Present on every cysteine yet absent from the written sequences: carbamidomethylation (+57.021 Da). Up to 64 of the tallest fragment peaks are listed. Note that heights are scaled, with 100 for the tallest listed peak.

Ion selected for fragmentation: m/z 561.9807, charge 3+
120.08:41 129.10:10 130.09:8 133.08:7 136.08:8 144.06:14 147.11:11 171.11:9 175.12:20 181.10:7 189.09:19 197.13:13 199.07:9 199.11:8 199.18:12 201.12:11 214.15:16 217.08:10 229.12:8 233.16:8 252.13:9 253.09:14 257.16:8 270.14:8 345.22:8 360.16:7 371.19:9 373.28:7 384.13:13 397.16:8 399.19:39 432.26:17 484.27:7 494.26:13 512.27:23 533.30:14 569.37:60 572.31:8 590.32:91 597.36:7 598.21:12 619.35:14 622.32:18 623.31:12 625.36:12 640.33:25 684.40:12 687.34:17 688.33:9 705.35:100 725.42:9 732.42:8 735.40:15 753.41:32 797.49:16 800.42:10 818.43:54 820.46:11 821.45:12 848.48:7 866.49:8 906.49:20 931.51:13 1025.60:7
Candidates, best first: {"QLPTAELLLDGTSAVR": "99%"}
Mods: none
Molecular formula: C73H126N20O25
Monoisotopic mass: 1682.9203 Da
Matched intensity: 61%
Measured neutral mass: 1682.920 Da
Peak annotations:
m/z 175.12: y1
m/z 345.22: y3
m/z 432.26: y4
m/z 533.30: y5
m/z 590.32: y6
m/z 705.35: y7
m/z 818.43: y8
m/z 931.51: y9
m/z 640.33: b6
m/z 753.41: b7
m/z 866.49: b8
m/z 257.16: y2-NH3
m/z 572.31: y6-H2O
m/z 687.34: y7-H2O
m/z 800.42: y8-H2O
m/z 494.26: b5-NH3
m/z 622.32: b6-H2O
m/z 735.40: b7-H2O
m/z 848.48: b8-H2O
m/z 214.15: a2
m/z 725.42: a7
m/z 171.11: int(AV)
m/z 181.10: int(PT-H2O)
m/z 189.09: int(TS)
m/z 199.11: int(PT)
m/z 201.12: int(LD-CO)
m/z 229.12: int(LD)
m/z 252.13: int(PTA-H2O)
m/z 270.14: int(PTA)
m/z 399.19: int(PTAE)
m/z 512.27: int(PTAEL)
m/z 625.36: int(PTAELL)
Apparently also in the isolation window: VDILDPALLR (2+), giving y5 569.37, y6 684.40, y7 797.49, y9 1025.60

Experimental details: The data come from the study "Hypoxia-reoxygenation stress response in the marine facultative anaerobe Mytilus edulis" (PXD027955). Sample organism: Mytilus edulis. The proteins had been digested by trypsin. These spectra were measured on Q Exactive.